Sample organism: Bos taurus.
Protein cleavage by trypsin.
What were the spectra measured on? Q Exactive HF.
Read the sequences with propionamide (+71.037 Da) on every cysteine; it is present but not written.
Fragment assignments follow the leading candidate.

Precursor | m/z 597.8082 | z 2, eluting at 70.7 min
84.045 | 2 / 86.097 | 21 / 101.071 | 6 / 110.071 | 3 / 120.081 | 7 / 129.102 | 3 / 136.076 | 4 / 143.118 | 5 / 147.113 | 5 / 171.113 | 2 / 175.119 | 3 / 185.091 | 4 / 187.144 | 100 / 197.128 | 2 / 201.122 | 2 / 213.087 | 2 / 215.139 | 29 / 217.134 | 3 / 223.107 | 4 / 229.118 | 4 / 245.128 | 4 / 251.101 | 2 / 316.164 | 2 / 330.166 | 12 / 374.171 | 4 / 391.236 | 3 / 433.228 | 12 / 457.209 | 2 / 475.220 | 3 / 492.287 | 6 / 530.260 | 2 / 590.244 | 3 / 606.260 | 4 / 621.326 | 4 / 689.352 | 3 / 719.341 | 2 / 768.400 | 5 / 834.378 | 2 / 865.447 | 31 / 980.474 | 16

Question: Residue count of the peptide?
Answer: A total of 10 residues.

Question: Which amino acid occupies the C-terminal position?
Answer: It is lysine (K).

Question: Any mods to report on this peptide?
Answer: The answer is no.

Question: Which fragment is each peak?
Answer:
147.113: y1
391.236: y3
492.287: y4
621.326: y5
768.400: y6
865.447: y7
433.228: y7^2
980.474: y8
215.139: b2
330.166: b3
129.102: y1-H2O
197.128: b2-H2O
187.144: a2
185.091: internal DP-CO
201.122: internal LD-CO
213.087: internal DP
217.134: internal PF-CO
229.118: internal LD
245.128: internal PF
374.171: internal PFE
475.220: internal PFET
606.260: internal PFETM
719.341: internal PFETML
84.045: immonium E-H2O
86.097: immonium L/I
120.081: immonium F

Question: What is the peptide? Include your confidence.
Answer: TLDPFETMLK
Probability: 0.99
Not ruled out: n/a

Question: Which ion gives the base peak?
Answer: m/z 187.144, ion a2, the first 2 residues (TL), charge 1+, minus CO.

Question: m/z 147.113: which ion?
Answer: At m/z 147.113: y1, corresponding to the last residue (K), charge 1+.

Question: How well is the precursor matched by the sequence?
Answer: +1.4 ppm, based on a calculated m/z of 597.8074.

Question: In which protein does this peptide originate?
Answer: Cytochrome P450 20A1 (CYP20A1, Q5E980), residues 96 to 105.